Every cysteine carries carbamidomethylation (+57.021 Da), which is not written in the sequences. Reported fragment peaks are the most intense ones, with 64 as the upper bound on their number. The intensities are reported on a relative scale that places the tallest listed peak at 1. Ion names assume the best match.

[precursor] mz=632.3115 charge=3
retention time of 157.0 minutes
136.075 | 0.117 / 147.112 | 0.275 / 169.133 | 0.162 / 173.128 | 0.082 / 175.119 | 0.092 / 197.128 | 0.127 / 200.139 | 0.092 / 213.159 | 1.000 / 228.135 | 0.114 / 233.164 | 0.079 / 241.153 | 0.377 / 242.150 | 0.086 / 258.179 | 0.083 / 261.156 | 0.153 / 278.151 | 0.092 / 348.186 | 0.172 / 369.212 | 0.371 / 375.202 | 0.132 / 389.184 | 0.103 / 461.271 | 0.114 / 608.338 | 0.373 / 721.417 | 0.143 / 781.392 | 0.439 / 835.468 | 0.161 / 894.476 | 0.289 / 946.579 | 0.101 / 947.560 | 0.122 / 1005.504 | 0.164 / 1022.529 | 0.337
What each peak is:
608.338	y5
147.112	y1
348.186	y3
835.468	y7
261.156	y2
721.417	y6
375.202	NLF internal
461.271	y4
Proposed sequence: SGLEECAEALNLFLSNK
Certainty: fairly confident
Alternative assignments: none
Modifications: only the fixed ones | Chemical formula: C81H131N21O29S | Calculated mass: 1893.9142 Da | Explained intensity: 26% | Cleavages seen: 7 of 16 | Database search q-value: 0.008 | Protein match: Tetratricopeptide repeat protein 39B (Ttc39b, Q8BYY4) | Position in protein: 69-85 | Stretches of unproven order: S1-L10

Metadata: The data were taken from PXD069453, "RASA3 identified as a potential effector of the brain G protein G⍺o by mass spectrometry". Taxon: Mus musculus. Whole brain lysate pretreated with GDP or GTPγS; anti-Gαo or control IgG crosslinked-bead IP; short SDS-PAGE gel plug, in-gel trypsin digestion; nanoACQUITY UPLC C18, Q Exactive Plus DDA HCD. Sample details: material: whole brain lysate immunoprecipitate; treatment: anti-Gαo IP, GDP; dose: 100 µM nucleotide; extract: gel plug in-gel tryptic digest. Proteins were cut into peptides with trypsin. The mass spectrometer used for acquisition was Q Exactive Plus.